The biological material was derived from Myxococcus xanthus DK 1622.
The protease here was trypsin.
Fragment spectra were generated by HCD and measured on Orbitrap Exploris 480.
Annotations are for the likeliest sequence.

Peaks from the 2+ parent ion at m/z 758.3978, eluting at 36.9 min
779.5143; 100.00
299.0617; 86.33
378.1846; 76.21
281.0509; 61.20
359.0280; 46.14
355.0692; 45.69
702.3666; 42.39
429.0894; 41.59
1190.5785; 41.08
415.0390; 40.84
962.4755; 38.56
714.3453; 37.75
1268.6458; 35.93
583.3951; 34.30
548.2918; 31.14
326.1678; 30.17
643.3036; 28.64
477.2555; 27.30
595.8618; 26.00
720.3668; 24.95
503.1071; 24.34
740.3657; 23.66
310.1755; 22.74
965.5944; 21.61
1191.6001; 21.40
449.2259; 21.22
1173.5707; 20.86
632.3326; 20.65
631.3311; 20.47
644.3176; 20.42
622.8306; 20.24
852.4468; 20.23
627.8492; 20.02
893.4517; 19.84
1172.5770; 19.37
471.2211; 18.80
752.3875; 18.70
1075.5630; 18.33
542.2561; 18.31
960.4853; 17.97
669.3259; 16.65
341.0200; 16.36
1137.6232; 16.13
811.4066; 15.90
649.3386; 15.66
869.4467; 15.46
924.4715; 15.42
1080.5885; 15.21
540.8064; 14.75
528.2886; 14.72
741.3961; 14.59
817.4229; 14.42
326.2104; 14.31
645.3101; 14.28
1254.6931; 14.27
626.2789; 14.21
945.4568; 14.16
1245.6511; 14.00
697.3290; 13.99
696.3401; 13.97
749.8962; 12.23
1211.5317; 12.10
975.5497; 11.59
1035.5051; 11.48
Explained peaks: 326.2104 = y3 +PIP; 378.1846 = b3 +VMF; 477.2555 = b4 +V; 548.2918 = b5 +A; 649.3386 = b6 +T; 720.3668 = b7 +A; 962.4755 = b9 +NQ; 1075.5630 = b10 +L; 1190.5785 = b11 +D; 1268.6458 = y12-NH3; 631.3311 = b6-H2O; 702.3666 = b7-H2O; 945.4568 = b9-NH3; 1172.5770 = b11-H2O; 1173.5707 = b11-NH3; 749.8962 = p-NH3++; 449.2259 = internal MFVA; 471.2211 = internal NQLD
Assignment: VMFVATANQLDPIP
Confidence: confident
Other contenders: nothing close
Molecular formula: C69H110N16O20S
Matched intensity: 30%
Bonds covered: 8 of 13
Observed mass: 1514.781 Da
Order taken from the database: V1-F3, N8-Q9, P12-P14